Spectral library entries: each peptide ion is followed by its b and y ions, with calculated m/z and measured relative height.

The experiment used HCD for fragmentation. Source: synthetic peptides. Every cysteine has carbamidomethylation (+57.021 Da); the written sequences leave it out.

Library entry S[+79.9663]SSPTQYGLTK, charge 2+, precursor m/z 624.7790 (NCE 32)
147.113 190 y1
248.160 300 y2
255.038 170 b2
342.070 60 b3
361.245 70 y3
418.266 270 y4
454.248 440 y8^2
497.764 50 y9^2
581.329 440 y5
709.388 180 y6
810.436 490 y7
907.488 999 y8
994.520 80 y9

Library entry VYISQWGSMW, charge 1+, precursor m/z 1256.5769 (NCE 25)
263.139 180 b2
336.138 110 y2
376.223 110 b3
463.255 100 b4
591.314 390 b5
666.270 999 y5
777.393 709 b6
794.329 380 y6
834.414 410 b7
881.361 300 y7
994.445 110 y8
1052.487 629 b9

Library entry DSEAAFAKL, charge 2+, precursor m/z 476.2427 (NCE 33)
132.102 240 y1
203.066 699 b2
239.655 30 y4^2
260.197 999 y2
275.173 50 y5^2
331.234 559 y3
332.109 300 b3
403.146 160 b4
474.183 70 b5
478.302 390 y4
549.340 400 y5
620.377 440 y6
621.251 20 b6
749.419 210 y7
836.451 20 y8

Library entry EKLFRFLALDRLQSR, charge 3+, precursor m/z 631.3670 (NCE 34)
175.119 333 y1
330.201 999 y5^2
371.229 111 b3
503.294 222 y4
609.851 333 y10^2
1233.699 111 b10